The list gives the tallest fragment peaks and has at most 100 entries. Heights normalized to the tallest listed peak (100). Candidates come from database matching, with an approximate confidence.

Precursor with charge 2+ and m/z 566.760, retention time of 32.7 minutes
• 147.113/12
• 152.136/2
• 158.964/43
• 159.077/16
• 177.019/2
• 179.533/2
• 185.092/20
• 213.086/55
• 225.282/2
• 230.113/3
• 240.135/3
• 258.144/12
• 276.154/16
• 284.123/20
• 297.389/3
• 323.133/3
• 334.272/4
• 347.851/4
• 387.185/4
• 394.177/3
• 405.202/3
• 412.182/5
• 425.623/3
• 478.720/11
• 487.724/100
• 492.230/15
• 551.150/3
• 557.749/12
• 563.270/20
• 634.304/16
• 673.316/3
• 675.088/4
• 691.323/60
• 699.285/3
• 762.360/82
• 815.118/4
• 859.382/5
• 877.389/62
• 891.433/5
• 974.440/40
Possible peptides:
#1 GTPDAGAASEEK | 99%
Modified residues: none
Elemental formula: C45H73N13O21
Intensity explained: 87%
Cleavages seen: 10 of 11
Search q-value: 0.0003
Precursor neutral mass: 1131.505 Da
Order taken from the database: G1-T2
Matched peaks: 147.113 -> y1, 159.077 -> b2, 185.092 -> internal PD-CO, 213.086 -> internal PD, 230.113 -> internal AAS, 258.144 -> y2-H2O, 276.154 -> y2, 284.123 -> internal PDA, 387.185 -> y3-H2O, 405.202 -> y3, 412.182 -> internal PDAGA, 478.720 -> y10-H2O++, 487.724 -> y10++, 492.230 -> y4, 557.749 -> prec-H2O++, 563.270 -> y5, 634.304 -> y6, 673.316 -> y7-H2O, 691.323 -> y7, 762.360 -> y8, 859.382 -> y9-H2O, 877.389 -> y9, 974.440 -> y10

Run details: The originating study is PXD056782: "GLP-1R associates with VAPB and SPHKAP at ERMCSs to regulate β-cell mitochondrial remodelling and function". Sample from Rattus norvegicus. Sample conditions: material: beta cell line (insulinoma cells); extract: anti-FLAG co-immunoprecipitate, on-bead tryptic digest. Digestion of the proteins employed trypsin. The instrument was Q Exactive, and the fragmentation method was HCD.